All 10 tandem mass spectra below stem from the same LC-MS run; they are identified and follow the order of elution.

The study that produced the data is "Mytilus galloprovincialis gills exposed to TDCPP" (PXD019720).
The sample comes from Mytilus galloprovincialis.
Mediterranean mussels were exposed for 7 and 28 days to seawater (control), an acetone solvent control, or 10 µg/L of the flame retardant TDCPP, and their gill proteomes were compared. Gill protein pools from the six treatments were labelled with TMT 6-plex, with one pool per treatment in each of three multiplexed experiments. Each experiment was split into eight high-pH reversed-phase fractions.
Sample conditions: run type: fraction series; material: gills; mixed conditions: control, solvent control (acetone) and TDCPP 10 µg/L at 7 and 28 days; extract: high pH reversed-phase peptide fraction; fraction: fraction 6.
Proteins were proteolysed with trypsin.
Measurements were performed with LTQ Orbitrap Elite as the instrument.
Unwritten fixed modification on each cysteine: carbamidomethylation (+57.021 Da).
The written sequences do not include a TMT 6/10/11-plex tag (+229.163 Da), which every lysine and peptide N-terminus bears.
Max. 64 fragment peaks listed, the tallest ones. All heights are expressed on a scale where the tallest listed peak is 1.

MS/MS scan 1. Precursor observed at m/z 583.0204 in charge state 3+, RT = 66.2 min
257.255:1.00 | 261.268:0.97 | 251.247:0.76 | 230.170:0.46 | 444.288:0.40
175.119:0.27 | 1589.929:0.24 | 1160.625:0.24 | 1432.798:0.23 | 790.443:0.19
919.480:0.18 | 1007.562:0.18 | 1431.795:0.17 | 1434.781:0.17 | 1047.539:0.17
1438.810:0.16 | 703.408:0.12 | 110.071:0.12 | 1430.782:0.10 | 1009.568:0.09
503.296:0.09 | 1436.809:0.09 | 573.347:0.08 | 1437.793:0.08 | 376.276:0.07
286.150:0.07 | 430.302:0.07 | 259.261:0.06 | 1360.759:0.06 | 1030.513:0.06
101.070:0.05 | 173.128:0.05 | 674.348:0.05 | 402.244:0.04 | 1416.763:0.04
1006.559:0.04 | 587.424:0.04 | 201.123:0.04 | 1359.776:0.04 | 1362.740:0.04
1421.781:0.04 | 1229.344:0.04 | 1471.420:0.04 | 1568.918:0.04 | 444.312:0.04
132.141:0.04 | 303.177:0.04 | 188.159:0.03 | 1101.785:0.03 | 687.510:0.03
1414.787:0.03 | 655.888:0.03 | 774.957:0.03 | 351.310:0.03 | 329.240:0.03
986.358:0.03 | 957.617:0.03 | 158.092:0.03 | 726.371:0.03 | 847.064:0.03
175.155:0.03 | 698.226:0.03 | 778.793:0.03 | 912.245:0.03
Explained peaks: 101.070 [imm. Q], 158.092 [y1-NH3], 175.119 [y1], 230.170 [tag ion], 286.150 [y2-NH3], 303.177 [y2], 402.244 [y3], 503.296 [y4], 573.347 [b6++], 587.424 [b1], 703.408 [y6], 790.443 [y7], 919.480 [y8], 957.617 [b4], 1030.513 [y9-NH3], 1047.539 [y9], 1160.625 [y10]
Peptide: KLQESTVTVQR
Confidence: almost certain
Molecular formula: C70[13C]8H137N19[15N]2O23
Mass error: -0.7 ppm
Explained intensity: 26%

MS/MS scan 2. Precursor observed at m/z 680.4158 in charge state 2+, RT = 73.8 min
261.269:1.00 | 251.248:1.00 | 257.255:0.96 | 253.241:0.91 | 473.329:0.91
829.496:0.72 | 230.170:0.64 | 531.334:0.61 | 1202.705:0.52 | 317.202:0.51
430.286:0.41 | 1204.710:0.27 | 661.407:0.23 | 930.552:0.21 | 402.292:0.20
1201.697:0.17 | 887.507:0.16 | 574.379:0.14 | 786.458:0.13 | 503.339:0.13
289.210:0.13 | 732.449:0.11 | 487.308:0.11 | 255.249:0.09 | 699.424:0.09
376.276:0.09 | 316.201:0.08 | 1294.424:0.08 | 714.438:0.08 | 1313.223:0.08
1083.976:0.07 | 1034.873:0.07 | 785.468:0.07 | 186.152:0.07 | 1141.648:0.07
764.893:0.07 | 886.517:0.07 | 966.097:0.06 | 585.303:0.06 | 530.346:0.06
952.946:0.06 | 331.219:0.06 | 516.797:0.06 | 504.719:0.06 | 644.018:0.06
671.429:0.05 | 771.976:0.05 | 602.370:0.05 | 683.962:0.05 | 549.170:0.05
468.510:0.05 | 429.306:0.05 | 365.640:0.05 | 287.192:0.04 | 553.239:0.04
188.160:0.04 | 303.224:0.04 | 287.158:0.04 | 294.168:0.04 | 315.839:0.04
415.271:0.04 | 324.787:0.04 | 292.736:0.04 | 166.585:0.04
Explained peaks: 230.170 [tag ion], 289.210 [a1], 317.202 [b1], 376.276 [y1], 402.292 [a2], 430.286 [b2], 473.329 [y2], 503.339 [a3], 531.334 [b3], 574.379 [y3], 661.407 [y4], 671.429 [a5], 699.424 [b5], 714.438 [y5-H2O], 732.449 [y5], 786.458 [b6], 829.496 [y6], 887.507 [b7], 930.552 [y7]
Peptide: SITPASTPK
Confidence: almost certain
Molecular formula: C55[13C]8H108N12[15N]2O18
Mass error: -0.3 ppm
Explained intensity: 44%

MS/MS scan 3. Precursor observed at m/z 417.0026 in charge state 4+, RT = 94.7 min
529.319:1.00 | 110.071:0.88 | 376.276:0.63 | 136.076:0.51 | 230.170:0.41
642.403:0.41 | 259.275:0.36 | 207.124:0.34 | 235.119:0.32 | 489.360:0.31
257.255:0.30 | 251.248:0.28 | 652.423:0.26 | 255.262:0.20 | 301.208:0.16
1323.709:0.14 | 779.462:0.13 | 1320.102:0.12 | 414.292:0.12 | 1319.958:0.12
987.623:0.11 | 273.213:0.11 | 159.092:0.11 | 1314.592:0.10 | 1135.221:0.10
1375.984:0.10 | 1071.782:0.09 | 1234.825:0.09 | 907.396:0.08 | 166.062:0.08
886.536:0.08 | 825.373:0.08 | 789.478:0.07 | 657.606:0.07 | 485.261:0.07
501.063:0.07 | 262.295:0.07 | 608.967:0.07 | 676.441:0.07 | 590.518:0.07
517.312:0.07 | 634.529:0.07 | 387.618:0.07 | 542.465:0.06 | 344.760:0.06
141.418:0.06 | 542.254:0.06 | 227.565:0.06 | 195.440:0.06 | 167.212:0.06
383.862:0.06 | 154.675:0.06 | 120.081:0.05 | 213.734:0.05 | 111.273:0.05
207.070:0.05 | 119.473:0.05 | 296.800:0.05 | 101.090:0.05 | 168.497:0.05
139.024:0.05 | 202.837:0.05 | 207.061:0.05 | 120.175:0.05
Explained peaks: 110.071 [imm. H], 136.076 [imm. Y], 207.124 [int. HP-CO], 230.170 [tag ion], 235.119 [int. HP], 273.213 [a1], 301.208 [b1], 376.276 [y1], 414.292 [b2], 485.261 [int. LHPH], 489.360 [y2], 529.319 [b3], 642.403 [b4], 652.423 [y3], 779.462 [b5], 789.478 [y4], 886.536 [y5]
Peptide: AIDLHPHYLK
Confidence: almost certain
Molecular formula: C73[13C]8H127N17[15N]2O18
Mass error: -0.2 ppm
Explained intensity: 58%

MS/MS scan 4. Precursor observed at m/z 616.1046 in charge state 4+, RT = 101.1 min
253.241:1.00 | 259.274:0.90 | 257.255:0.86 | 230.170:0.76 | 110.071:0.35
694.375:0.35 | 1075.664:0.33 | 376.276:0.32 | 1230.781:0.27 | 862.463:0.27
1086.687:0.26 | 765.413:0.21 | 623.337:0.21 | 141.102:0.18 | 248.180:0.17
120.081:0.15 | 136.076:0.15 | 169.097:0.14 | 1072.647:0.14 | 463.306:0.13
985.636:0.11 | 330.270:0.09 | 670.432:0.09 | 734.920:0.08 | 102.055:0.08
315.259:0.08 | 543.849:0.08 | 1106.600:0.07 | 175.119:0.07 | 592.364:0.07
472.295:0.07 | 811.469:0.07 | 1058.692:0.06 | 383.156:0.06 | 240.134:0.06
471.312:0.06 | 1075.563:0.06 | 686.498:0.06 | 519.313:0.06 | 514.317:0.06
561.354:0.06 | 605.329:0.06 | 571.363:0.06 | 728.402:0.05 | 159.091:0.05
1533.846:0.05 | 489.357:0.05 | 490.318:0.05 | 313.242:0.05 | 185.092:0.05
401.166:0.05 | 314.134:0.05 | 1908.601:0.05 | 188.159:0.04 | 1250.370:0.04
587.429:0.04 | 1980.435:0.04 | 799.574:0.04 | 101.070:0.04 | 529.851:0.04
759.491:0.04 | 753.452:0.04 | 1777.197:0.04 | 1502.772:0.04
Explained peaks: 102.055 [imm. E], 230.170 [tag ion], 240.134 [int. PAA], 314.134 [int. PSE], 376.276 [y1], 401.166 [int. PSES], 463.306 [y2], 543.849 [b6++], 587.429 [b1], 605.329 [y3-H2O], 623.337 [y3], 686.498 [b2], 694.375 [y4], 734.920 [b10-H2O++], 765.413 [y5], 799.574 [b3], 862.463 [y6], 985.636 [b5], 1058.692 [a6], 1086.687 [b6]
Peptide: KVIEGTPSESLPAACSK
Confidence: almost certain
Molecular formula: C99[13C]12H188N23[15N]3O33S
Mass error: +1.1 ppm
Explained intensity: 34%

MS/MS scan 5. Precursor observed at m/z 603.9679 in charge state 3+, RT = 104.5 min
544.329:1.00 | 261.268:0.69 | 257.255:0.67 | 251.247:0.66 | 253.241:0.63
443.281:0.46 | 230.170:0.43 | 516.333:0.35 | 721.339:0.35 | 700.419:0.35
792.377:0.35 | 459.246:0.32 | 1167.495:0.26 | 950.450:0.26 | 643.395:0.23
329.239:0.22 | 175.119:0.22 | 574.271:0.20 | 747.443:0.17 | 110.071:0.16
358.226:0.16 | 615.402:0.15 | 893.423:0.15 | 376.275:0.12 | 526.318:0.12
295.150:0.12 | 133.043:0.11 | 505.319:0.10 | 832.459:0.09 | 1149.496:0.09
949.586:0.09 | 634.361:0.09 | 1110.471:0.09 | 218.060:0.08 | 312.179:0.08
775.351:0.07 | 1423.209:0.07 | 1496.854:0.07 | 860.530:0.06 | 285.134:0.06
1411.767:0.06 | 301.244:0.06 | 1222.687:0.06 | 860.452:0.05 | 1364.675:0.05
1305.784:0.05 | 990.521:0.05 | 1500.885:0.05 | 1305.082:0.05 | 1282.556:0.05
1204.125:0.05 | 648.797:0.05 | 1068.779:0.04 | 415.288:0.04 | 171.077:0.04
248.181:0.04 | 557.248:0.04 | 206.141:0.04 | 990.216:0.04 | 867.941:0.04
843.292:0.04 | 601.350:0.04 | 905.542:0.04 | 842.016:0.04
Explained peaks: 110.071 [imm. H], 133.043 [imm. C(cam)], 175.119 [y1], 218.060 [int. GC], 230.170 [tag ion], 285.134 [int. FH], 295.150 [y2-NH3], 301.244 [a1], 312.179 [y2], 329.239 [b1], 415.288 [a2], 443.281 [b2], 459.246 [y3], 516.333 [a3], 526.318 [b3-H2O], 544.329 [b3], 557.248 [y4-NH3], 574.271 [y4], 615.402 [a4], 643.395 [b4], 700.419 [b5], 721.339 [y5], 775.351 [y6-NH3], 792.377 [y6], 832.459 [a6], 860.452 [b6], 893.423 [y7], 950.450 [y8], 1110.471 [y9], 1149.496 [y10-H2O], 1167.495 [y10]
Peptide: VNTVGCGTAFDFHR
Confidence: almost certain
Molecular formula: C76[13C]4H121N22[15N]O23S
Mass error: -0.7 ppm
Explained intensity: 59%

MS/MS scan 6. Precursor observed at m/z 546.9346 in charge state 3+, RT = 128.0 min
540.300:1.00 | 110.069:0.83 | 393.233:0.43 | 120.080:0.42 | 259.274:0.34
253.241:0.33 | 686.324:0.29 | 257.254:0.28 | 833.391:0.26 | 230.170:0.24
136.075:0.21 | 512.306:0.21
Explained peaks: 110.069 [imm. H], 120.080 [imm. F], 136.075 [imm. Y], 230.170 [tag ion], 393.233 [b1], 512.306 [a2], 540.300 [b2], 686.324 [y6], 833.391 [y7]
Peptide: YFHEFGYFGSR
Confidence: highly likely
Molecular formula: C77[13C]4H104N17[15N]O19
Mass error: -0.6 ppm
Explained intensity: 81%

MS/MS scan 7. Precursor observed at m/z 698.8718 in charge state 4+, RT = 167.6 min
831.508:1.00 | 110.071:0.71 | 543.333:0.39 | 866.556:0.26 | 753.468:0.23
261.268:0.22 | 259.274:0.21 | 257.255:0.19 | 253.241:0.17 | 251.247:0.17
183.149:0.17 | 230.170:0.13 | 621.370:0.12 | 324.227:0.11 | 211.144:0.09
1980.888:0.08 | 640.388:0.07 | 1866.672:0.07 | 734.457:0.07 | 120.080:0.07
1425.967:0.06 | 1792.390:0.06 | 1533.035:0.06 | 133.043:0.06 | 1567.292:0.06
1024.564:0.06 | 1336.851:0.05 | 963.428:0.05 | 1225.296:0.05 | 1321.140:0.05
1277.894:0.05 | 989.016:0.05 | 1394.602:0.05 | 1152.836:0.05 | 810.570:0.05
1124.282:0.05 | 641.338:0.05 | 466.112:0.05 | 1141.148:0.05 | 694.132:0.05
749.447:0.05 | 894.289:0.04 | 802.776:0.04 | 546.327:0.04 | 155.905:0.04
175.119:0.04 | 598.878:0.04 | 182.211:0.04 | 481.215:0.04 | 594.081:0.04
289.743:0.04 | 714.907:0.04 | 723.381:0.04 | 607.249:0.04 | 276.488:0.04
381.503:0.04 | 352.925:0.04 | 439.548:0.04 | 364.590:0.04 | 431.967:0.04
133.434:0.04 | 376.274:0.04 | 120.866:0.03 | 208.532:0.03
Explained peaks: 110.071 [imm. H], 133.043 [imm. C(cam)], 175.119 [y1], 183.149 [int. PL-CO], 211.144 [int. PL], 230.170 [tag ion], 324.227 [int. PLI], 543.333 [b3], 621.370 [y5], 640.388 [b4], 734.457 [y6], 753.468 [b5], 831.508 [y7], 866.556 [b6]
Peptide: VVDPLIHCCELCHVPILLYGR
Confidence: highly likely
Molecular formula: C122[13C]4H203N32[15N]O32S3
Mass error: +1.5 ppm
Explained intensity: 53%

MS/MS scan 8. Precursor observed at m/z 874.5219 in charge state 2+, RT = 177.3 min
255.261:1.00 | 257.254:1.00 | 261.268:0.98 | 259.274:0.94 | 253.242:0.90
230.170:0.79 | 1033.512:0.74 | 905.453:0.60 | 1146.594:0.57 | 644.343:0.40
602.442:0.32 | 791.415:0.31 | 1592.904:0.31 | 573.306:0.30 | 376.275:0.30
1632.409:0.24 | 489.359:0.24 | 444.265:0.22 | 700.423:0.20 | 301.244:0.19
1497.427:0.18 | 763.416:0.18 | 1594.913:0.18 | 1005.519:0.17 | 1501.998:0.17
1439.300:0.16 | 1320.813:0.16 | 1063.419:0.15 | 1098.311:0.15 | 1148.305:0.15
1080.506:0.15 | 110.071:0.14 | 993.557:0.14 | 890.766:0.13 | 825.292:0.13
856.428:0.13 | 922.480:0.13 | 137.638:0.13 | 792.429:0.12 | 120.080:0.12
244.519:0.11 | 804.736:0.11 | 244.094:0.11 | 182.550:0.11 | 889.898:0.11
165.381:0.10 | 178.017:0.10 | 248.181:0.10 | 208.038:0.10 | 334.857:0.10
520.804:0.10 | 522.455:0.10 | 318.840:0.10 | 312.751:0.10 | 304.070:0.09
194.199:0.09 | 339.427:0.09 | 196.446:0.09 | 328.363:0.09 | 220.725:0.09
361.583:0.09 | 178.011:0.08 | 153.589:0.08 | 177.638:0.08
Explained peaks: 120.080 [imm. F], 230.170 [tag ion], 301.244 [a1], 376.275 [y1], 444.265 [b2], 489.359 [y2], 573.306 [b3], 602.442 [y3], 644.343 [b4], 763.416 [a5], 791.415 [b5], 905.453 [b6], 1005.519 [a7], 1033.512 [b7], 1146.594 [b8]
Peptide: VDEAFNQLLIK
Confidence: almost certain
Molecular formula: C75[13C]8H136N16[15N]2O22
Mass error: +0.4 ppm
Explained intensity: 34%

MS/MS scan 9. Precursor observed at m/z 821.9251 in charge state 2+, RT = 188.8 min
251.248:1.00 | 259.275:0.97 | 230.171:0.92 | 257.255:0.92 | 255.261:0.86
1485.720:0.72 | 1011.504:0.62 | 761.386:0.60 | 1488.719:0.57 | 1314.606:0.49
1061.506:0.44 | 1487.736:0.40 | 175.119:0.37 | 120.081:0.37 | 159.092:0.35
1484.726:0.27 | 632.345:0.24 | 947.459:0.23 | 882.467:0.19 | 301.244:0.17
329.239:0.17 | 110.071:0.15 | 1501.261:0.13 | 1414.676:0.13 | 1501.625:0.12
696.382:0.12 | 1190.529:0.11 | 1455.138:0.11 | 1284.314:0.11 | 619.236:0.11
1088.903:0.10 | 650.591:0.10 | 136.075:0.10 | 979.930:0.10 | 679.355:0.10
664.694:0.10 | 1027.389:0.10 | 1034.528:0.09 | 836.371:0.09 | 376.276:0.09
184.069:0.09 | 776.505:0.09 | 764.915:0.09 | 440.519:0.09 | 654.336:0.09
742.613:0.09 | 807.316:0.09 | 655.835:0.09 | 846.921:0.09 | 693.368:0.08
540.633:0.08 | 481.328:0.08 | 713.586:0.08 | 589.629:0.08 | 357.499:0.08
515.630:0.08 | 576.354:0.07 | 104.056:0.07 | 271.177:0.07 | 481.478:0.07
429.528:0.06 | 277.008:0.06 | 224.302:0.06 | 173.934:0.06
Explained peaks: 120.081 [imm. F], 159.092 [imm. W], 175.119 [y1], 230.171 [tag ion], 271.177 [y2-NH3], 301.244 [a1], 329.239 [b1], 632.345 [b4], 679.355 [y5-NH3], 696.382 [y5], 761.386 [b5], 882.467 [y6], 947.459 [b6], 1011.504 [y7], 1061.506 [b7], 1314.606 [y10]
Peptide: VSTDEWNFFLR
Confidence: almost certain
Molecular formula: C74[13C]4H112N17[15N]O21
Mass error: +0.2 ppm
Explained intensity: 37%

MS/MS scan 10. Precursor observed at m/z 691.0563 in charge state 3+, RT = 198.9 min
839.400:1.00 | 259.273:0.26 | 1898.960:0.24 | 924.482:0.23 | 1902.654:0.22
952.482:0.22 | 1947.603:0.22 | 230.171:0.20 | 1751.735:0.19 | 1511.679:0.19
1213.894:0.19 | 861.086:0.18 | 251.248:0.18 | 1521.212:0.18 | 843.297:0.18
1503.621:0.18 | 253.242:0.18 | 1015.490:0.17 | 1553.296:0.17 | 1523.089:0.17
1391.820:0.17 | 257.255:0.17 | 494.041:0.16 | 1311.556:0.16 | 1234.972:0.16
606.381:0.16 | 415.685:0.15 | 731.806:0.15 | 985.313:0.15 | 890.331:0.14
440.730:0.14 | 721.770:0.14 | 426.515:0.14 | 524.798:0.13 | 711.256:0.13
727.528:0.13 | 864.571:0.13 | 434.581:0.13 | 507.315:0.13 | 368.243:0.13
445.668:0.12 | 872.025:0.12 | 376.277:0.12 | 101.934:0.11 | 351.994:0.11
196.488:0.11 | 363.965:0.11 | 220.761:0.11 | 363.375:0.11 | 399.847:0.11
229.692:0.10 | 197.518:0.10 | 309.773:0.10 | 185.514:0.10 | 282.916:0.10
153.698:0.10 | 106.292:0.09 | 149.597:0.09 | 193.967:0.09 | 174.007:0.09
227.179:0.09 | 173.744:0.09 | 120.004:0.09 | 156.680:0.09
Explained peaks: 230.171 [tag ion], 376.277 [y1], 507.315 [y2], 606.381 [y3], 839.400 [b5], 924.482 [a6], 952.482 [b6]
Peptide: YTTEDIPFGLVVMK
Confidence: highly likely
Molecular formula: C91[13C]8H157N17[15N]2O26S
Mass error: -0.3 ppm
Explained intensity: 20%